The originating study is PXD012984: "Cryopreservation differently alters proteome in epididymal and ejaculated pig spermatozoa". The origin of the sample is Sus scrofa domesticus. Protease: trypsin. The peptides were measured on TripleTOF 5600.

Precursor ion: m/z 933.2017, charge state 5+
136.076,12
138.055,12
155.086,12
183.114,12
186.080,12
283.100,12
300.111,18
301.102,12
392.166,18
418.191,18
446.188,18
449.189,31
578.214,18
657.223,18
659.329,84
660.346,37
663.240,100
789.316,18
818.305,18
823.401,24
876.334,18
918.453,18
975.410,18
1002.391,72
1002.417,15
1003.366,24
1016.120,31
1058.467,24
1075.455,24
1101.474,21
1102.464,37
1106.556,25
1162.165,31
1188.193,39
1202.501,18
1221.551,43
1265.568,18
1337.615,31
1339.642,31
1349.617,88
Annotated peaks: [(392.166, "y3"), (449.189, "y4"), (659.329, "y6"), (1337.615, "y12"), (446.188, "b3"), (663.240, "b5"), (1002.391, "b9"), (1101.474, "b10"), (1202.501, "b11"), (300.111, "b2-NH3"), (418.191, "a3"), (136.076, "imm Y")]
Top hit: RC(cam)EC(cam)GPGGQVTC(cam)QEGAAC(cam)RPYEEC(cam)RLQDGVQAC(cam)YPIGC(cam)GR
Conf.: 0.60
Neutral mass: 4660.972 Da